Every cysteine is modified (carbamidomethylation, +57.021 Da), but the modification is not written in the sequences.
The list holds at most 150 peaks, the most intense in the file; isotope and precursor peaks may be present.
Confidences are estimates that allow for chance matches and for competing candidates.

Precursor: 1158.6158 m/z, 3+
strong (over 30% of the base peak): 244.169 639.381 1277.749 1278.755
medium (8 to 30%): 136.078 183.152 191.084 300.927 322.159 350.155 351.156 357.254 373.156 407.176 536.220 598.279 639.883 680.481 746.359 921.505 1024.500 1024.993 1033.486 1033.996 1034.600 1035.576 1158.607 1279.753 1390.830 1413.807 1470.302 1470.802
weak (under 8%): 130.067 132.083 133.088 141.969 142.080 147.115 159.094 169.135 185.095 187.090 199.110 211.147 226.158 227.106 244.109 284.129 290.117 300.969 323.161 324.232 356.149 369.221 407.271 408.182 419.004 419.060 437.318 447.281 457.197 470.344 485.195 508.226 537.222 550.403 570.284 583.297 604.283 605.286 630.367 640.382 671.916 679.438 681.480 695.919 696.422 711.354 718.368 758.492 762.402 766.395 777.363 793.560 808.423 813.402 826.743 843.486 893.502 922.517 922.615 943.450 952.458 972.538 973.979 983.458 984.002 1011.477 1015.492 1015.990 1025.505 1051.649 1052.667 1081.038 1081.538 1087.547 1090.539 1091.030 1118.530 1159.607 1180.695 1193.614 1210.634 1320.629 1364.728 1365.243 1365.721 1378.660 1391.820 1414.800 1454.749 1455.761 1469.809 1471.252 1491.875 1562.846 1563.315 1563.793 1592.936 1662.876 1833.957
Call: YWGEPIPVIHWEDGTTTTLPEEELPLLLPK [confident]
PTMs: none
Formula: C164H245N35O48
Backbone bonds with an ion: 17 of 29
Source protein: Leucine--tRNA ligase (leuS, A0AAW8RHJ0)
Species: Carnobacterium divergens
Residues whose order the peaks leave open: Y1-W2, P5-I6, P7-T16, P25-L26
Fragment matches:
136.078 → Imm-Y
147.115 → y1
159.094 → Imm-W
183.152 → internal PI-CO
199.110 → internal EP-CO
211.147 → internal PI
226.158 → y2-H2O
227.106 → internal EP
244.109 → internal WG
244.169 → y2
284.129 → internal GEP
322.159 → a2
323.161 → a2 isotope
324.232 → internal LPL
350.155 → b2
351.156 → b2 isotope
356.149 → internal PEE
357.254 → y3
373.156 → internal WGE
407.176 → b3
407.271 → internal PIPV
408.182 → b3 isotope
437.318 → internal LPLL
470.344 → y4
485.195 → internal PEEE
508.226 → a4
536.220 → b4
537.222 → b4 isotope
598.279 → internal PEEEL
630.367 → y11-H2O++
639.381 → y11++
639.883 → y11++ isotope
640.382 → y11++ 2nd isotope
680.481 → y6
681.480 → y6 isotope
695.919 → y12++
696.422 → y12++ isotope
718.368 → a6
746.359 → b6
762.402 → internal PVIHWE
793.560 → y7
922.615 → y8
1033.486 → b18-H2O++
1033.996 → b18-H2O++ isotope
1051.649 → y9
1158.607 → p+++
1180.695 → y10
1277.749 → y11
1278.755 → y11 isotope
1279.753 → y11 2nd isotope
1364.728 → y24++
1390.830 → y12
1469.809 → y26++
1470.302 → y26++ isotope
1470.802 → y26++ 2nd isotope
1491.875 → y13
1562.846 → y28++
1592.936 → y14

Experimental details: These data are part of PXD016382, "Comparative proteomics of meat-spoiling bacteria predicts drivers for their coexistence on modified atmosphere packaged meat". Conditions of this sample: material: bacterial cells; medium: meat simulation medium; time: exponential growth phase. Proteins were subjected to digestion with trypsin. MS instrument: Q Exactive HF-X | fragmentation: HCD.